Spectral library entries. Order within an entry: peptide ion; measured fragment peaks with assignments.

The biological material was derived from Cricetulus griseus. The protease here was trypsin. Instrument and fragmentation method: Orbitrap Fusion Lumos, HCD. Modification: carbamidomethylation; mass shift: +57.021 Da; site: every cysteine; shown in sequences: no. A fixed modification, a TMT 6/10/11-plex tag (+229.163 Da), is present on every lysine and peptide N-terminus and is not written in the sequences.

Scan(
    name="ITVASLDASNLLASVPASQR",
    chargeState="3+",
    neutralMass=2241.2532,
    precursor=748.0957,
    peaks=[
    (815.439,100.00,"y8"),
    (558.301,99.51,"y5"),
    (701.441,89.06,"b5"),
    (614.409,86.18,"b4"),
    (929.548,71.58,"b7"),
    (928.523,67.77,"y9"),
    (744.401,62.60,"y7"),
    (683.430,44.92,"b5-H2O"),
    (543.372,43.09,"b3"),
    (541.275,33.57,"y5-NH3"),
    (657.878,28.25),
    (316.151,27.12,"SLD internal"),
    (814.526,26.29,"b6"),
    (1069.611,22.92,"b9-H2O"),
    (1201.663,22.71,"b10"),
    (1000.590,22.45,"b8"),
    (657.369,21.00,"y6"),
    (398.761,20.98),
    (175.119,18.52,"y1"),
    (230.171,17.47,"whole tag"),
    (465.280,17.46),
    (444.303,17.08,"b2"),
    (796.515,16.86,"b6-H2O"),
    (229.119,15.93,"LD internal"),
    (1087.622,14.43,"b9"),
    (343.255,13.68,"b1"),
    (456.274,12.90),
    (342.219,11.16),
    (1041.607,10.63,"y10"),
    (387.189,10.15,"ASLD internal"),
    (500.799,9.99),
    (256.093,9.70),
    (351.225,9.38),
    (407.766,8.97),
    (202.083,8.37,"SN internal"),
    (373.184,8.27,"y3-NH3"),
    (159.077,7.67,"AS internal"),
    (201.124,7.54,"TV internal"),
    (1183.654,7.46,"b10-H2O"),
    (254.150,6.84),
    (384.189,6.81,"PASQ internal"),
    (562.362,6.65),
    (544.315,6.62),
    (498.269,6.51),
    (535.310,6.47),
    (216.098,6.03,"SQ internal"),
    (797.429,5.89,"y8-H2O"),
    (1155.651,5.82,"y11"),
    (256.130,5.49,"PAS internal"),
    (178.261,5.39),
    (173.129,5.33,"TV-CO internal"),
    (384.764,5.28),
    (187.072,5.26,"DA internal"),
    (390.211,5.22,"y3"),
    (200.140,5.16),
    (286.152,5.13,"y2-NH3"),
    (315.260,5.02,"a1"),
    (301.208,4.97),
    (169.097,4.95,"PA internal"),
    (248.181,4.83),
    (786.530,4.77,"a6"),
    (515.377,4.74,"a3"),
    (315.167,4.47,"SNL internal"),
    (592.331,4.47)
]
)
Probability correct: 99%

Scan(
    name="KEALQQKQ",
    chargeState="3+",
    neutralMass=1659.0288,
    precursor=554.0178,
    peaks=[
    (230.170,100.00,"whole tag"),
    (248.181,54.07),
    (753.465,40.32),
    (522.338,36.73),
    (751.961,35.50),
    (358.740,25.01,"b2(2+)"),
    (376.276,20.67),
    (394.258,20.37,"b3(2+)"),
    (953.605,20.35),
    (178.264,16.55),
    (178.258,16.05),
    (504.335,15.81,"y2"),
    (514.830,14.39,"b5(2+)"),
    (380.261,14.38),
    (751.461,13.10),
    (632.392,12.89,"y3"),
    (548.342,12.41,"precursor-NH3(3+)"),
    (450.800,11.38,"b4(2+)"),
    (280.220,11.36),
    (1351.801,10.69),
    (950.533,10.68),
    (1345.788,9.70),
    (760.450,9.30,"y4"),
    (344.742,9.25),
    (787.508,9.21,"b3"),
    (744.454,9.07),
    (436.801,9.06),
    (1349.804,9.02),
    (953.541,8.43),
    (173.150,7.91),
    (500.832,7.86),
    (294.218,7.83,"b1(2+)"),
    (743.948,7.68),
    (873.534,7.61,"y5"),
    (392.224,7.45),
    (175.119,7.40),
    (1347.790,6.91),
    (579.361,6.65,"b6(2+) iso1"),
    (578.858,6.61,"b6(2+)"),
    (301.208,6.59),
    (511.666,6.56),
    (952.543,6.51),
    (680.427,6.25),
    (155.126,6.24),
    (587.372,6.08),
    (615.367,5.95,"y3-NH3"),
    (186.153,5.80),
    (400.275,5.75),
    (1343.786,5.68),
    (679.423,5.20),
    (1028.651,5.20,"b5"),
    (273.213,4.99),
    (511.330,4.80),
    (495.995,4.79),
    (944.570,4.56,"y6"),
    (546.316,4.25),
    (505.663,4.23),
    (188.160,4.23),
    (184.097,4.19),
    (473.329,4.16),
    (545.314,4.11),
    (888.547,4.09),
    (708.392,4.05),
    (230.179,3.98)
]
)
Probability correct: 99%

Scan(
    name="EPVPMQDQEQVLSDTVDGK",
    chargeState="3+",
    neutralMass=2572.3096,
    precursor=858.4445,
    peaks=[
    (555.334,100.00,"b3"),
    (433.296,45.65,"y2"),
    (548.324,31.40,"y3"),
    (178.260,22.57),
    (950.498,21.00,"y7"),
    (527.339,20.63,"a3"),
    (783.426,19.53,"b5"),
    (911.485,18.91,"b6"),
    (230.170,18.63,"whole tag"),
    (359.213,18.42,"b1"),
    (1026.511,16.58,"b7"),
    (1063.583,16.30,"y8"),
    (472.186,14.42,"PMQD internal"),
    (748.439,13.16,"y5"),
    (456.265,11.40,"b2"),
    (863.466,11.40,"y6"),
    (244.092,9.70,"QD internal"),
    (376.276,9.56,"y1"),
    (647.392,9.33,"y4"),
    (1283.614,8.33,"b9"),
    (729.286,8.22,"PMQDQE internal"),
    (357.159,8.14,"PMQ internal"),
    (258.108,7.67,"QE internal"),
    (642.310,6.92),
    (600.244,6.56,"PMQDQ internal"),
    (1154.571,6.32,"b8"),
    (240.098,5.73,"QE-H2O internal"),
    (1411.671,5.37,"b10"),
    (331.218,5.02,"a1"),
    (932.488,4.91,"y7-H2O"),
    (373.136,4.48,"DQE internal"),
    (248.180,4.24),
    (755.431,4.08,"a5"),
    (746.313,4.00),
    (489.212,3.97),
    (1045.572,3.96,"y8-H2O"),
    (229.100,3.90,"PM internal"),
    (1162.649,3.87,"y9"),
    (883.491,3.62,"a6"),
    (241.082,3.60),
    (1991.398,3.49),
    (501.194,3.10,"QDQE internal"),
    (652.387,2.97,"b4"),
    (326.697,2.93),
    (201.105,2.73,"PM-CO internal"),
    (455.159,2.73),
    (246.126,2.64),
    (286.103,2.62,"SDT-H2O internal"),
    (712.260,2.61),
    (201.123,2.61,"LS internal"),
    (183.112,2.57,"LS-H2O internal"),
    (484.167,2.56),
    (840.320,2.55),
    (228.134,2.42,"QV internal"),
    (355.125,2.39,"DQE-H2O internal"),
    (1256.622,2.39),
    (227.066,2.38),
    (304.114,2.27,"SDT internal"),
    (845.457,2.24,"y6-H2O"),
    (386.168,2.23,"QEQ internal"),
    (466.156,2.21),
    (483.182,2.14),
    (226.082,2.01),
    (200.139,1.95,"QV-CO internal")
]
)
Probability correct: 99%

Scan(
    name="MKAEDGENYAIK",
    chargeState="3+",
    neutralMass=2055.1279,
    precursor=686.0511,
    peaks=[
    (230.170,100.00,"whole tag"),
    (517.292,89.83,"b5(2+)"),
    (667.346,89.25,"b8(2+)"),
    (376.277,83.05,"y1"),
    (560.398,51.95,"y3"),
    (489.361,48.85,"y2"),
    (610.324,46.44,"b7(2+)"),
    (748.877,39.22,"b9(2+)"),
    (951.514,37.44),
    (734.880,34.37),
    (784.396,32.67,"b10(2+)"),
    (596.327,31.67),
    (1023.568,30.78,"y7"),
    (951.014,25.82),
    (950.010,24.71),
    (723.461,24.32,"y4"),
    (248.181,22.10),
    (680.376,19.71,"precursor-NH3(3+)"),
    (459.778,18.29,"b4(2+)"),
    (653.348,18.19),
    (1033.576,16.65,"b5"),
    (1333.683,16.29,"b8"),
    (837.504,15.89,"y5"),
    (949.510,15.83),
    (545.803,15.10,"b6(2+)"),
    (879.458,11.98),
    (1216.682,11.66),
    (1214.673,11.04),
    (136.076,11.02,"immonium Y"),
    (878.460,10.94),
    (361.212,10.51,"b1"),
    (445.781,10.32),
    (1219.641,9.99,"b7"),
    (876.453,9.79),
    (1747.898,9.74),
    (481.300,9.63),
    (1213.672,9.62),
    (1745.903,9.00),
    (942.504,8.95),
    (173.150,8.88),
    (178.258,8.23),
    (345.741,7.83),
    (680.046,7.67,"precursor-H2O(3+)"),
    (1138.596,7.60,"y8"),
    (1741.887,7.55),
    (913.992,7.54),
    (359.739,7.35,"b2(2+)"),
    (848.471,7.21,"y11(2+)"),
    (516.791,6.96),
    (1567.786,6.94,"b10"),
    (381.260,6.77),
    (1496.748,6.48,"b9"),
    (333.216,6.36,"a1"),
    (658.834,6.35,"b8-NH3(2+)"),
    (1468.751,6.29,"a9"),
    (1212.691,6.20),
    (1090.597,6.06,"b6"),
    (1000.474,6.03),
    (718.469,6.03,"b2"),
    (726.368,5.97),
    (371.241,5.92),
    (1191.644,5.92,"a7"),
    (666.845,5.90),
    (564.354,5.88)
]
)
Probability correct: 99%